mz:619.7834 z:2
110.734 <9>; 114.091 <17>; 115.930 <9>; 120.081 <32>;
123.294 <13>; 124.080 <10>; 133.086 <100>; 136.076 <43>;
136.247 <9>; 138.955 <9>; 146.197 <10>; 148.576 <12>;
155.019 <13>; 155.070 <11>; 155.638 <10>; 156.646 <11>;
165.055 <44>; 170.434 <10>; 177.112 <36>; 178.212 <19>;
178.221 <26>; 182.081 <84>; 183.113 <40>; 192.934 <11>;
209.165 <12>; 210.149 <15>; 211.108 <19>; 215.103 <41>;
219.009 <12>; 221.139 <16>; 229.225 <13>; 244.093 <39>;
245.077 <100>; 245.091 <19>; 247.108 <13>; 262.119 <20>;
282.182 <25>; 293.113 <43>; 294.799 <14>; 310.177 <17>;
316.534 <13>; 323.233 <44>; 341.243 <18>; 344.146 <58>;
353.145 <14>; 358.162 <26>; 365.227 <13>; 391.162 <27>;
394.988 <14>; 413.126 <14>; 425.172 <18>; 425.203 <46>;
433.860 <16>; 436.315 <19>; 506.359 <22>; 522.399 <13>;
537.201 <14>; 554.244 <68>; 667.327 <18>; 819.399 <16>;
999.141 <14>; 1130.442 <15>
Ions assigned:
y(1)+	182.081
b(2)+	211.108
b(3)+	310.177
b(4)+	425.203
b(5)+	554.244
b(6)+	667.327
y(2)-H2O+	293.113
a(2)+	183.113
a(3)+	282.182
internal-VDE	344.146
internal-DEI	358.162
internal-FNE	391.162
F immonium	120.081
Y immonium	136.076
Ranking: {"(-17.03)-QVVDEIFNEY": "high, 99%"}
Calculated monoisotopic mass: 1237.5503 Da | Error: +1.6 ppm | Backbone bonds with an ion: 6 of 9 | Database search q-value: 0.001 | Residues the ladder does not order: Q1-V2, F7-E9

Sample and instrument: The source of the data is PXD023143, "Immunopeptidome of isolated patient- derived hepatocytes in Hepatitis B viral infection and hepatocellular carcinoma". This one is from Homo sapiens. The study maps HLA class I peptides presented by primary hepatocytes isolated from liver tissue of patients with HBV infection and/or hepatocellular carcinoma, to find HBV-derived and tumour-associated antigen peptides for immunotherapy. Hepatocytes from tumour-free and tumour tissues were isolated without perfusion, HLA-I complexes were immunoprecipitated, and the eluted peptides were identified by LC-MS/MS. Recorded for this sample: extract: HLA-I bound peptides (immunoprecipitation). Data were acquired on peptides that had not been treated with a protease. Run on Orbitrap Fusion Lumos, fragmented with HCD.